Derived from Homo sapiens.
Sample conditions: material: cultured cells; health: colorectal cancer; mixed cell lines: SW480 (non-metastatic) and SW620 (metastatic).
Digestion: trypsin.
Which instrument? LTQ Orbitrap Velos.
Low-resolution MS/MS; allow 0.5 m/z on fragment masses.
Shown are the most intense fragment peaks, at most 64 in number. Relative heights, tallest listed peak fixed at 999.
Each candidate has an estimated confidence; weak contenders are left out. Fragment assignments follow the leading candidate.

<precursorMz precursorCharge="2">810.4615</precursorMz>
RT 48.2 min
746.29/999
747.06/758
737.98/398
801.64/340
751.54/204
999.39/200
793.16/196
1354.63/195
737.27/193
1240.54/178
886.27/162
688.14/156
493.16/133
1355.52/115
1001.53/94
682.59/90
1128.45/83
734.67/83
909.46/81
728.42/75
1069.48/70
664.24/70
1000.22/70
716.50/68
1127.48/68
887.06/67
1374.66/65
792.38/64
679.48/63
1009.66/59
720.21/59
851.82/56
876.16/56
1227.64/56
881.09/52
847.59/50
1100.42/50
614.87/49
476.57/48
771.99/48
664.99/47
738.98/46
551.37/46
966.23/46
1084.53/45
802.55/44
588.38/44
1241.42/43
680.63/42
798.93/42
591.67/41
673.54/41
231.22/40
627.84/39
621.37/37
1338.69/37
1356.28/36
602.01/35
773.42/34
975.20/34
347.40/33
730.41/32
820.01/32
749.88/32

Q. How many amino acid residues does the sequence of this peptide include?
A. Its length is 14 residues.

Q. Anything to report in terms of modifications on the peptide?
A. Nope.

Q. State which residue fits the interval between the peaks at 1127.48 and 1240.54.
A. Gap 113.06: leucine or isoleucine (L/I), residue mass 113.08.

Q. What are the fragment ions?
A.
mz,ion
493.16,b(4)
621.37,b(5)
664.24,y(6)-18
737.27,b(13)(2+) or y(13)-18(2+)
746.29,y(13)(2+)
773.42,b(7)-18
801.64,p-18(2+)
886.27,y(8)
999.39,y(9)
1000.22,y(9) iso1
1069.48,b(9)
1127.48,y(10)
1128.45,a(10)
1227.64,b(11)
1240.54,y(11)
1241.42,y(11) iso1
1354.63,y(12)
1355.52,y(12) iso1
1374.66,b(12)

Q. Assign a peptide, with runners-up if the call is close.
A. KHNLKLGFMSAFVK 99%

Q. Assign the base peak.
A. m/z 746.29, ion y(13)(2+), the last 13 residues (HNLKLGFMSAFVK), charge 2+.

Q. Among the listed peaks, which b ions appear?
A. b4, b5, b9, b11 and b12.